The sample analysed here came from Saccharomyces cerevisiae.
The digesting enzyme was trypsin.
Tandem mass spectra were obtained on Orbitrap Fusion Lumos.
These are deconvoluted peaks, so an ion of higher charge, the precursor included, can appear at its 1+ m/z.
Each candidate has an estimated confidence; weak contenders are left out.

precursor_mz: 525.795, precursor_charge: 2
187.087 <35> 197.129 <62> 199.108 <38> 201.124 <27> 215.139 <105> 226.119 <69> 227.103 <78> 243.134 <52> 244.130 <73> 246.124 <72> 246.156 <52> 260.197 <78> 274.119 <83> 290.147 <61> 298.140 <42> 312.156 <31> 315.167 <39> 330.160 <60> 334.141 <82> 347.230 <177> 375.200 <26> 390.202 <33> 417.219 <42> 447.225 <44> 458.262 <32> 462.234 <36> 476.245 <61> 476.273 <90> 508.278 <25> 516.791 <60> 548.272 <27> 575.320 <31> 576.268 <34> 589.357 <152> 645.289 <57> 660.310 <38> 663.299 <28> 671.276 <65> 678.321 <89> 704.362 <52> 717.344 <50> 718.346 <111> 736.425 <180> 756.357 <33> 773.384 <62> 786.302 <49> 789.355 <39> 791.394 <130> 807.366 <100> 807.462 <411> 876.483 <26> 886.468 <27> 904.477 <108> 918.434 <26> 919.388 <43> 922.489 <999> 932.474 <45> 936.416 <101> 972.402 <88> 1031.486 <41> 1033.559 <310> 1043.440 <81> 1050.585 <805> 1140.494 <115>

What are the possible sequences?
KDAFLESIK (prob. 99%)

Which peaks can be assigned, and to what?
y2 at 260.197, y3 at 347.230, y4 at 476.273, y5 at 589.357, y6 at 736.425, y7 at 807.462, y8 at 922.489, b2 at 244.130, b3 at 315.167, b4 at 462.234, b5 at 575.320, b6 at 704.362, b7 at 791.394, b8 at 904.477, y4-H2O at 458.262, b2-H2O at 226.119, b2-NH3 at 227.103, b3-NH3 at 298.140, b7-H2O at 773.384, b8-H2O at 886.468, a8 at 876.483, parent-H2O²⁺ at 516.791, parent at 1050.585, int. SI at 201.124, int. LE-CO at 215.139, int. LE at 243.134, int. DAF at 334.141, int. FLE at 390.202, int. DAFL at 447.225

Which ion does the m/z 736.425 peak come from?
The ion y6 gives the peak at m/z 736.425; it corresponds to the last 6 residues (FLESIK), charge 1+.

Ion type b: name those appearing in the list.
b2, b3, b4, b5, b6, b7 and b8.